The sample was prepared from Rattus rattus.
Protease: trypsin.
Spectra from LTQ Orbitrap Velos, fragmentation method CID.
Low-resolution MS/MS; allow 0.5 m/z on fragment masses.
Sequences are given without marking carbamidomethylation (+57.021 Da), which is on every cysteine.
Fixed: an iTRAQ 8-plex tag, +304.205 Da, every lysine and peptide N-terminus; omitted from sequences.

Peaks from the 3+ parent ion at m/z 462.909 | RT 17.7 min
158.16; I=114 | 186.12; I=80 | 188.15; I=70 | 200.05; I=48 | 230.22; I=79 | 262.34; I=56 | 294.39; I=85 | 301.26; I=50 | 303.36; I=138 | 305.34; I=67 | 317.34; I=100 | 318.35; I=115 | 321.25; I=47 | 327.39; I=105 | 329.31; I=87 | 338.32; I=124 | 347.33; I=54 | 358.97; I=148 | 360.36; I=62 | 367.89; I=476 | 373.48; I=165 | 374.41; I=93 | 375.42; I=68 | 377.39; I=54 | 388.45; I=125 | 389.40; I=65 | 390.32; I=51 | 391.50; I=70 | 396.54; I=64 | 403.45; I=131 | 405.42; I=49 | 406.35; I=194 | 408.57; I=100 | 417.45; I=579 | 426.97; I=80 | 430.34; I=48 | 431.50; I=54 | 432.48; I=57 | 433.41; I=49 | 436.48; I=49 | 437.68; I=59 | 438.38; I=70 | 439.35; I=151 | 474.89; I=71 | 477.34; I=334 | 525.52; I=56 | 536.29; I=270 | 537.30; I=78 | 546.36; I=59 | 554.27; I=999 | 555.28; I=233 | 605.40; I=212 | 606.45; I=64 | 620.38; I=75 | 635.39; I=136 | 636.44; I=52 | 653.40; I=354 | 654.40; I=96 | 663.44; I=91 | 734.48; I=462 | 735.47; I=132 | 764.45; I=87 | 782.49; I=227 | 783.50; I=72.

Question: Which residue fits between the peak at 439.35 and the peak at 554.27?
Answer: That is a gap of 114.92, so it matches aspartate (D) (residue mass 115.03).

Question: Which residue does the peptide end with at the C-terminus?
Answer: Arginine, written R.

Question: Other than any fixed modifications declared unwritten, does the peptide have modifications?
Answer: No, there is none to report.

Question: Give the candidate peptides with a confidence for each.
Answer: TAQEVDTYR (99%)

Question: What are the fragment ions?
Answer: 338.32 (y2 +YR), 439.35 (y3 +T), 554.27 (y4 +D), 653.40 (y5 +V), 327.39 (y5++), 782.49 (y6 +E), 406.35 (b1 +T), 477.34 (b2 +A), 605.40 (b3 +Q), 734.48 (b4 +E), 367.89 (b4++), 417.45 (b5++ +V), 474.89 (b6++ +D), 525.52 (b7++ +T), 158.16 (y1-NH3), 321.25 (y2-NH3), 536.29 (y4-H2O), 635.39 (y5-H2O), 318.35 (y5-H2O++), 764.45 (y6-H2O), 358.97 (b4-H2O++), 555.28 (y4 iso1), 606.45 (b3 iso1), 636.44 (y5-H2O iso1), 654.40 (y5 iso1), 735.47 (b4 iso1), 783.50 (y6 iso1)

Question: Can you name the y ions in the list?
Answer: y2, y3, y4, y5 and y6.

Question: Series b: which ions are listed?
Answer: b1, b2, b3, b4, b5, b6 and b7.